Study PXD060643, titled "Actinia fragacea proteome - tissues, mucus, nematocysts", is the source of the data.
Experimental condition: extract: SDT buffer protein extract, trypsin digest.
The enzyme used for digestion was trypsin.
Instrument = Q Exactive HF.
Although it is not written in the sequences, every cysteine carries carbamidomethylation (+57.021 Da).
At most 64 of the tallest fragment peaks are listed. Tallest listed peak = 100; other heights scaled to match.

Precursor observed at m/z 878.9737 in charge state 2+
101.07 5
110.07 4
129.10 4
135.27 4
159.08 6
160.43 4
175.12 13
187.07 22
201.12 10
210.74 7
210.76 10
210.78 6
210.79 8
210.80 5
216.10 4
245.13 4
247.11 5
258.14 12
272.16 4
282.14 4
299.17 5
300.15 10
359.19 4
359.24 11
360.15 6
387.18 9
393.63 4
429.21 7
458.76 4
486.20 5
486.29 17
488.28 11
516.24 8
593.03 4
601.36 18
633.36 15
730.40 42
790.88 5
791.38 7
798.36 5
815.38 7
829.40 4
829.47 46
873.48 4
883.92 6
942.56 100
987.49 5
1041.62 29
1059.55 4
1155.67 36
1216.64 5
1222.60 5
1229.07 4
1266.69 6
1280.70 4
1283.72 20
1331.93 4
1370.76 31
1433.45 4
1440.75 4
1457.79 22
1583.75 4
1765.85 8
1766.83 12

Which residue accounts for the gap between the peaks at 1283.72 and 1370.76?
The gap comes to 87.04. The residue that fits is serine (S), residue mass 87.03.

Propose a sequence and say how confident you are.
GELSSQNVLVELEAIR (99%)

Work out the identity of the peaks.
mz,ion
942.56,y8
829.47,y7
730.40,y6
1155.67,y10
1370.76,y12
1041.62,y9
1457.79,y13
187.07,b2
1283.72,y11
601.36,y5
633.36,y11-H2O^2+
175.12,y1
488.28,y4
359.24,y3
201.12,internal-LS
300.15,b3
387.18,b4
815.38,b8
429.21,internal-SQNV
1266.69,y11-NH3
159.08,a2
101.07,imm. Q
798.36,b8-NH3
282.14,b3-H2O
1440.75,y13-NH3
216.10,internal-SQ
359.19,a4
272.16,a3

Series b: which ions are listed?
b2, b3, b4 and b8.

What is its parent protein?
Uncharacterized protein LOC116302789 (LOC116302789, A0A6P8INS1, Actinia tenebrosa), residues 389 to 404.